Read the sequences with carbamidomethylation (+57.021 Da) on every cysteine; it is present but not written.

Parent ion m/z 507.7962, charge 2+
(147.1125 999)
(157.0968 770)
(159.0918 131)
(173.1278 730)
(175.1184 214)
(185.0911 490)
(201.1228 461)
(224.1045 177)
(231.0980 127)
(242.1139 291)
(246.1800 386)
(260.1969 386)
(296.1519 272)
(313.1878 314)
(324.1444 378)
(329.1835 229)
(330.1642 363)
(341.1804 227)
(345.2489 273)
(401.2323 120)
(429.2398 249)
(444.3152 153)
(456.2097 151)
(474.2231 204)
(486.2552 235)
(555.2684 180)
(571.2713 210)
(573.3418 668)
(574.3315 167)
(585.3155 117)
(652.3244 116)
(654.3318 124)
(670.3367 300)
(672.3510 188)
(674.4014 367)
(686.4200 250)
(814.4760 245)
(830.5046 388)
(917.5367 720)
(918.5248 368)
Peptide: PSGVTEVVVK
Chance of being right: 0.99
Modifications: none | Formula: C45H79N11O15 | Bond coverage: 8 of 9 | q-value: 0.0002 | Neutral mass: 1013.578 Da | Stretches of unproven order: T5-E6
Annotated peaks:
m/z 147.1125: y1
m/z 157.0968: a2
m/z 173.1278: int VT-CO
m/z 185.0911: b2
m/z 201.1228: int VT
m/z 224.1045: b3-H2O
m/z 231.0980: int TE
m/z 242.1139: b3
m/z 246.1800: y2
m/z 313.1878: a4
m/z 330.1642: int VTE
m/z 341.1804: b4
m/z 345.2489: y3
m/z 444.3152: y4
m/z 571.2713: b6
m/z 652.3244: b7-H2O
m/z 670.3367: b7
m/z 674.4014: y6
m/z 830.5046: y8
m/z 917.5367: y9

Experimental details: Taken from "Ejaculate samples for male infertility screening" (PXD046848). The biological source of the sample is Homo sapiens. The study compares the proteome of whole ejaculate with the proteomes of seminal plasma and spermatozoa separated from the same ejaculate. The aim is to judge whether ejaculate can serve as a simple specimen for protein markers of male fertility. Semen came from three healthy normozoospermic fertile donors; each fraction was measured by label-free shotgun proteomics with technical replicate injections. Conditions of this sample: material: whole ejaculate; clinical group: healthy normozoospermic fertile. The sample was digested using trypsin. What were the spectra measured on? Q Exactive HF.